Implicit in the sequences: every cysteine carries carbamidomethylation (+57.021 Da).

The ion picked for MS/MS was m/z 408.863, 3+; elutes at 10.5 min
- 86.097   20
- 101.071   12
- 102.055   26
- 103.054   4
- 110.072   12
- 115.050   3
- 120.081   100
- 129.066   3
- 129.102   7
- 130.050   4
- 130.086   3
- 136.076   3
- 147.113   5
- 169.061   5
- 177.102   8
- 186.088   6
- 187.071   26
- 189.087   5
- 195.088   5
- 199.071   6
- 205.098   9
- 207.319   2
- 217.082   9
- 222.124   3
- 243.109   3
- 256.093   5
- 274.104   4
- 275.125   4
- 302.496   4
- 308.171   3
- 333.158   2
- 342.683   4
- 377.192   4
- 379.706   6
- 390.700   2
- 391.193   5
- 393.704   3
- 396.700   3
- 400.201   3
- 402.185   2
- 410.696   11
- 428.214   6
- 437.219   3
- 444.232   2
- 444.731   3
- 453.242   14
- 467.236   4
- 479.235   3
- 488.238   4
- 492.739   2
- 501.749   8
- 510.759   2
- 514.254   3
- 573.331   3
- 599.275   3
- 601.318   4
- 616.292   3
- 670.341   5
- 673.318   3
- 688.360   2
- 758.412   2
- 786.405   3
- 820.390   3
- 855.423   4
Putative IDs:
  FGQGVHHGLSEG [confident, 98%]
Modifications: none
Chemical formula: C53H77N17O17
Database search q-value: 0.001
Protein's organism: Homo sapiens
Measured neutral mass: 1223.567 Da
Specificity: one end was not made by the enzyme
Fragment matches: 599.275 is y6; 205.098 is b2; 333.158 is b3; 820.390 is b8; 410.696 is b8++; 467.236 is b9++; 510.759 is b10++; 187.071 is y2-H2O; 274.104 is y3-H2O; 402.185 is b8-NH3++; 501.749 is b10-H2O++; 177.102 is a2; 186.088 is int(GQ); 189.087 is int(SE-CO); 195.088 is int(HG); 199.071 is int(SE-H2O); 217.082 is int(SE); 243.109 is int(GQG); 275.125 is int(HH); 308.171 is int(HGL); 86.097 is immonium L/I; 101.071 is immonium Q; 102.055 is immonium E; 110.072 is immonium H; 120.081 is immonium F

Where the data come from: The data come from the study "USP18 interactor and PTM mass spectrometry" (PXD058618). Sample organism: Homo sapiens. Recorded for this sample: strain: HEK293T; material: cells (immunoprecipitate gel band); extract: anti-FLAG immunoprecipitation. The proteins were cleaved with trypsin. Instrument: Q Exactive HF (fragmentation by HCD).